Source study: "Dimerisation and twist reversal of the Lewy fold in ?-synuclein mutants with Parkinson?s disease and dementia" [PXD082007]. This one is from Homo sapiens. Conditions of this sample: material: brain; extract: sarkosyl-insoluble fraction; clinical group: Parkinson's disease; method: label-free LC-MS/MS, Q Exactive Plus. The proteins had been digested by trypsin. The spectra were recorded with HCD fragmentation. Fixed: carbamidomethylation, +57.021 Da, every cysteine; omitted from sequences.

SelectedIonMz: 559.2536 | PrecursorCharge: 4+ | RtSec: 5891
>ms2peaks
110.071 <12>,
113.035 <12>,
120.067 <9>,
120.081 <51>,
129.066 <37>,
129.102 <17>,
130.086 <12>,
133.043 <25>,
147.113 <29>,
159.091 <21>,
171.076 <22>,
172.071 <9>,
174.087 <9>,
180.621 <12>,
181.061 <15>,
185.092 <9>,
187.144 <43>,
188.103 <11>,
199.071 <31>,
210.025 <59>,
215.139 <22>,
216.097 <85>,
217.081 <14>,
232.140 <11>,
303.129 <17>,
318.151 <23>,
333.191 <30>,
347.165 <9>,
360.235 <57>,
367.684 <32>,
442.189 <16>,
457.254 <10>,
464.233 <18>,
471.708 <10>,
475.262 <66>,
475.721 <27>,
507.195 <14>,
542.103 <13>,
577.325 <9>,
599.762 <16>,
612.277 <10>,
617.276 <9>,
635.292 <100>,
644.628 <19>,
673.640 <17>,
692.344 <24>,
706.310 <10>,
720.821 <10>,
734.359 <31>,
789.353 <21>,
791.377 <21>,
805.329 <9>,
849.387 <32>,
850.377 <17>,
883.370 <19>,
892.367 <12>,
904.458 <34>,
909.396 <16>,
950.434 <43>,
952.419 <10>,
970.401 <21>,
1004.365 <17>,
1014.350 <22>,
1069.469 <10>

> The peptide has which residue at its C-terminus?
K = lysine.

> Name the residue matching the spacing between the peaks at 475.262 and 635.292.
Spacing 160.030 -> cysteine (C) with carbamidomethylation, residue mass 160.031.

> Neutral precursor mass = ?
2232.985 Da, the result of (m/z minus 1.00728) times 4.

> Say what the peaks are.
* 110.071 = imm. H
* 120.081 = imm. F
* 129.102 = y1-H2O
* 130.086 = y1-NH3
* 133.043 = imm. C(cam)
* 147.113 = y1
* 159.091 = y4+++
* 180.621 = y3++
* 185.092 = int. SP
* 188.103 = a2
* 199.071 = b2-NH3
* 216.097 = b2
* 217.081 = int. TD
* 303.129 = b3
* 318.151 = y5++
* 360.235 = y3
* 367.684 = y6++
* 457.254 = y4-H2O
* 475.262 = y4
* 475.721 = y8++
* 612.277 = y15+++
* 635.292 = y5
* 644.628 = y16+++
* 673.640 = y17+++
* 720.821 = y12++
* 734.359 = y6
* 789.353 = y13++
* 849.387 = y7
* 950.434 = y8

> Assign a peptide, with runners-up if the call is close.
  TNSPAWHDEFVTDVCN[Deamidated]GRK - confident

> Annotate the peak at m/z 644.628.
The peak at m/z 644.628 belongs to y16+++, i.e. the last 16 residues (PAWHDEFVTDVCNGRK), charge 3+.